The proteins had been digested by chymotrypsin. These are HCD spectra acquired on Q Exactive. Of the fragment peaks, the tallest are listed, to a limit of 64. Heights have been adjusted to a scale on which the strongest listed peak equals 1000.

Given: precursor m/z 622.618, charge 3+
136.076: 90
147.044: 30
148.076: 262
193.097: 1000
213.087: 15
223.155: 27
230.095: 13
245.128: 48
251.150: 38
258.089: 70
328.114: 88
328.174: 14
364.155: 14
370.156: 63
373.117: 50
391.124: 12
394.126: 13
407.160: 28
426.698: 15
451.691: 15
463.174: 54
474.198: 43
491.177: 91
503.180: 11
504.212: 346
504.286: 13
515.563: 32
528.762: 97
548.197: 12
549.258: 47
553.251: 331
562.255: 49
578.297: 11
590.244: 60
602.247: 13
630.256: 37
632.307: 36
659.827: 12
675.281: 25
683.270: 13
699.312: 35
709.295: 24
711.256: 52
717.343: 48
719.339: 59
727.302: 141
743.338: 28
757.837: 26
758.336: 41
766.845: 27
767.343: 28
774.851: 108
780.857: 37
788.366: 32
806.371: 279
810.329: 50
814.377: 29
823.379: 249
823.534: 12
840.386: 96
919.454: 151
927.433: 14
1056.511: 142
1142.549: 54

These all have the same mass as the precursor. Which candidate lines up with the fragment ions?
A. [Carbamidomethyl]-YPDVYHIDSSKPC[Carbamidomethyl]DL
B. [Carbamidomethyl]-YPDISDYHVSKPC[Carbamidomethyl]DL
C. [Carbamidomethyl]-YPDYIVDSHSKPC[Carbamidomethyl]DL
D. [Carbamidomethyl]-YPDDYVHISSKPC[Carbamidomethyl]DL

D, [Carbamidomethyl]-YPDDYVHISSKPC[Carbamidomethyl]DL.

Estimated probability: 0.85
Peak identities: 136.076 is imm(Y); 193.097 is a1; 213.087 is internal PD; 223.155 is internal HI-CO; 230.095 is internal PC[Carbamidomethyl]-CO; 251.150 is internal HI; 258.089 is internal PC[Carbamidomethyl]; 328.114 is internal PDD; 373.117 is internal PC[Carbamidomethyl]D; 394.126 is internal DDY; 407.160 is y3; 474.198 is b7 2+; 491.177 is internal PDDY; 504.212 is y4; 528.762 is y9 2+; 548.197 is b4; 549.258 is y14 3+; 578.297 is y10 2+; 590.244 is internal PDDYV; 632.307 is y5; 659.827 is y11 2+; 683.270 is a5; 711.256 is b5; 717.343 is y12 2+; 719.339 is y6; 727.302 is internal PDDYVH; 774.851 is y13 2+; 788.366 is y7-H2O; 806.371 is y7; 810.329 is b6; 814.377 is y14-H2O 2+; 823.379 is y14 2+; 919.454 is y8; 1056.511 is y9